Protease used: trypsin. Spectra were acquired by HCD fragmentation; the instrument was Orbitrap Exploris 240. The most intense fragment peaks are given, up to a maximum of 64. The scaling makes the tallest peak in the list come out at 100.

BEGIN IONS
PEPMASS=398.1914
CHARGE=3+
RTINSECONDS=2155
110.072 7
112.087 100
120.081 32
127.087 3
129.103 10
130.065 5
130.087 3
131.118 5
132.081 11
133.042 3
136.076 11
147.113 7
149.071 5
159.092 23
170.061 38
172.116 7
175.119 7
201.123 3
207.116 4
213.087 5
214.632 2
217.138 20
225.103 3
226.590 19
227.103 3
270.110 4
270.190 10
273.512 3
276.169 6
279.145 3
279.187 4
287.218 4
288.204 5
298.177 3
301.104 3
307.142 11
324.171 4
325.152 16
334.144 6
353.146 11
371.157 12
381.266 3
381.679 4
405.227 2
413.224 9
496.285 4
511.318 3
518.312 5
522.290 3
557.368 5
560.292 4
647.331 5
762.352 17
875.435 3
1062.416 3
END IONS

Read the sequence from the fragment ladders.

The 3+ precursor at m/z 398.1914 corresponds to a neutral mass of 1191.552 Da.

Series: y; read from: C-terminus; start: water plus a proton (19.018):
y1 175.119: +156.101 = R
y2 276.169: +101.050 = T
y3 413.224: +137.055 = H
y4 560.292: +147.068 = F
y5 647.331: +87.039 = S
y6 762.352: +115.021 = D
y7 875.435: +113.083 = L/I
What remains between the final y ion and the whole peptide (MH+)? 317.12 = a gap, perhaps M + W

These singly charged ions give only part of the sequence: [gap 317.12]LDSFHTR. L stands for leucine or isoleucine, which have the same mass.

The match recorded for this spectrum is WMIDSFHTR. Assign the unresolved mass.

Gap 317.12 -> WM (317.120)
The peptide's calculated mass is 1191.550 Da.

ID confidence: 99%
Peak labels: 175.119 y1 | 276.169 y2 | 413.224 y3 | 207.116 y3(2+) | 560.292 y4 | 647.331 y5 | 324.171 y5(2+) | 762.352 y6 | 381.679 y6(2+) | 875.435 y7 | 110.072 H immonium | 112.087 R-NH3 immonium | 120.081 F immonium | 159.092 W immonium